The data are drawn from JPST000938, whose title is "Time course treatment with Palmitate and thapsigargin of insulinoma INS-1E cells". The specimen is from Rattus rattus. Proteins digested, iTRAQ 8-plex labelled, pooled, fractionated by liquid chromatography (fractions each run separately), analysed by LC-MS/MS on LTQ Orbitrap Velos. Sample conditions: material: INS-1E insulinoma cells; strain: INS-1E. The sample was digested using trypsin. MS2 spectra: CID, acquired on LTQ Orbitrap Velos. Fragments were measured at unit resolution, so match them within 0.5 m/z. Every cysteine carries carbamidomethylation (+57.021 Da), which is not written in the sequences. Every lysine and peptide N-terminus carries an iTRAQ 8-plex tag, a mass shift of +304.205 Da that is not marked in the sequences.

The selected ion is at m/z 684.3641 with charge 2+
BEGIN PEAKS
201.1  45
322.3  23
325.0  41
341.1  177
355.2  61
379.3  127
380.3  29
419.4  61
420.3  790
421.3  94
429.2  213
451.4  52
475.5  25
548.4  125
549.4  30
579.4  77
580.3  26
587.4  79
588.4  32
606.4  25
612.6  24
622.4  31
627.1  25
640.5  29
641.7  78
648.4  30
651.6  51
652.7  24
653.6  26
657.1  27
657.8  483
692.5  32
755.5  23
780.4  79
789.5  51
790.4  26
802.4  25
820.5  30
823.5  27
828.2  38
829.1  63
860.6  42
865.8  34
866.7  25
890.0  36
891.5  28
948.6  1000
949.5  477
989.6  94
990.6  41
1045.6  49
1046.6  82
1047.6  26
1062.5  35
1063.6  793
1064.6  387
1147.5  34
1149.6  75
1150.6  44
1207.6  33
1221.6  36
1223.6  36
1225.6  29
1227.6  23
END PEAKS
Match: N(deam)GAQIAEGFR
Confidence in the match: 95%
PTMs: deamidation on N1
Chemical formula: C52[13C]7H94N17[15N]O19
Share of listed intensity explained: 49%
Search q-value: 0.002
Stretches of unproven order: F9-R10
Peak identities:
BEGIN PEAKS
201.1  45 ?
322.3  23 y2
325.0  41 ?
341.1  177 ?
355.2  61 ?
379.3  127 y3
380.3  29 y3 iso1
419.4  61 ?
420.3  790 b1
421.3  94 b1 iso1
429.2  213 ?
451.4  52 ?
475.5  25 ?
548.4  125 b3
549.4  30 b3 iso1
579.4  77 y5
580.3  26 y5 iso1
587.4  79 ?
588.4  32 ?
606.4  25 ?
612.6  24 ?
622.4  31 ?
627.1  25 ?
640.5  29 ?
641.7  78 ?
648.4  30 a4
651.6  51 ?
652.7  24 ?
653.6  26 ?
657.1  27 ?
657.8  483 ?
692.5  32 y6
755.5  23 ?
780.4  79 ?
789.5  51 b5
790.4  26 b5 iso1
802.4  25 y7-H2O
820.5  30 y7
823.5  27 ?
828.2  38 ?
829.1  63 ?
860.6  42 b6
865.8  34 ?
866.7  25 ?
890.0  36 ?
891.5  28 y8
948.6  1000 y9
949.5  477 y9 iso1
989.6  94 b7
990.6  41 b7 iso1
1045.6  49 ?
1046.6  82 b8
1047.6  26 b8 iso1
1062.5  35 ?
1063.6  793 ?
1064.6  387 ?
1147.5  34 ?
1149.6  75 ?
1150.6  44 ?
1207.6  33 ?
1221.6  36 ?
1223.6  36 ?
1225.6  29 ?
1227.6  23 ?
END PEAKS